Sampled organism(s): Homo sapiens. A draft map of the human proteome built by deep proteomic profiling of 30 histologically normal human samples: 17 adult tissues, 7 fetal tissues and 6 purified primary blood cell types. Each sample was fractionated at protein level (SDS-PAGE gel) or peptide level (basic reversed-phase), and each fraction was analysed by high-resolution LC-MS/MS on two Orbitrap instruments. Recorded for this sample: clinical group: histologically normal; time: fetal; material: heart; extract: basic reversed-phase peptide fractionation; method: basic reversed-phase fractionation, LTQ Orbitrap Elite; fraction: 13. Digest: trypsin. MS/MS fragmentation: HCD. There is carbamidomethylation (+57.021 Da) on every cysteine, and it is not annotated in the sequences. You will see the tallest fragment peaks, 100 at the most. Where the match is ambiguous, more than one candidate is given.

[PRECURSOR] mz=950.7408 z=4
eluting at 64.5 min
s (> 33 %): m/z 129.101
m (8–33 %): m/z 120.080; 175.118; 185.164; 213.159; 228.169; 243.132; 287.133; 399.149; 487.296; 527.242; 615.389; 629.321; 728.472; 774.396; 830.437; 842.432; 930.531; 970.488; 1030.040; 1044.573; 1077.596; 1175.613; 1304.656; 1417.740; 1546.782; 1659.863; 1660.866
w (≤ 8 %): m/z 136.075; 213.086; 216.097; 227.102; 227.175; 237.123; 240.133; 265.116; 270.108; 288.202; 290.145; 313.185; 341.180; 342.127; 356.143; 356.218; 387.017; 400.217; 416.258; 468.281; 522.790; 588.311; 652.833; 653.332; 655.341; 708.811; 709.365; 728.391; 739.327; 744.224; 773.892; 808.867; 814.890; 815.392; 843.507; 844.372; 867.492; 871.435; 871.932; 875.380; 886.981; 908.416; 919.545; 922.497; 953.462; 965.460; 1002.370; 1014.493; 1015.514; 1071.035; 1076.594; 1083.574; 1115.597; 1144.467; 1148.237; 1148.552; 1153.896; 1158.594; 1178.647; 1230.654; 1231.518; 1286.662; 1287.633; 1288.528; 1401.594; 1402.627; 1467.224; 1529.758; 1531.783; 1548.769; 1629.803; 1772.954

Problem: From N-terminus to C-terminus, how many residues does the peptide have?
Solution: Residues: 34.

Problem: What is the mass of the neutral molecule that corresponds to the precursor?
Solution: The calculation (m/z − 1.00728) × 4 returns 3798.934 Da.

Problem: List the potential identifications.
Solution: IVKPN[Deamidated]GEKPDEFESGISQALLELEMNSDLKAQLR [0.99]

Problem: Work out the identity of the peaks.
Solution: 120.08 F immonium, 175.12 y1, 185.16 a2, 213.09 internal PN[Deamidated], 213.16 b2, 216.10 internal SQ, 227.18 internal LL, 228.17 internal VK, 243.13 internal LE, 270.11 internal PN[Deamidated]G, 287.13 internal SQA, 288.20 y2, 313.19 internal QAL, 341.18 internal KPN[Deamidated], 342.13 internal PDE, 356.22 internal LLE, 399.15 internal PN[Deamidated]GE, 400.22 internal ISQA, 416.26 y3, 487.30 y4, 522.79 y9^2+, 527.24 internal PN[Deamidated]GEK, 588.31 y10^2+, 615.39 y5, 652.83 y11^2+, 653.33 y11^2+ isotope, 728.47 y6, 773.89 y13^2+, 774.40 y13^2+ isotope, 814.89 b15^2+, 815.39 b15^2+ isotope, 830.44 y14^2+, 843.51 y7, 867.49 b8, 871.44 b16^2+, 871.93 b16^2+ isotope, 886.98 y15^2+, 922.50 y16^2+, 930.53 y8, 1014.49 b19^2+, 1030.04 y18^2+, 1044.57 y9, 1071.04 b20^2+, 1153.90 y31^3+, 1175.61 y10, 1287.63 y11-NH3, 1304.66 y11, 1417.74 y12, 1467.22 y26^2+, 1529.76 y13-NH3, 1546.78 y13, 1659.86 y14, 1660.87 y14 isotope, 1772.95 y15

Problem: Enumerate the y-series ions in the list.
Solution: y1, y2, y3, y4, y5, y6, y7, y8, y9, y10, y11, y12, y13, y14, y15, y16, y18, y26 and y31.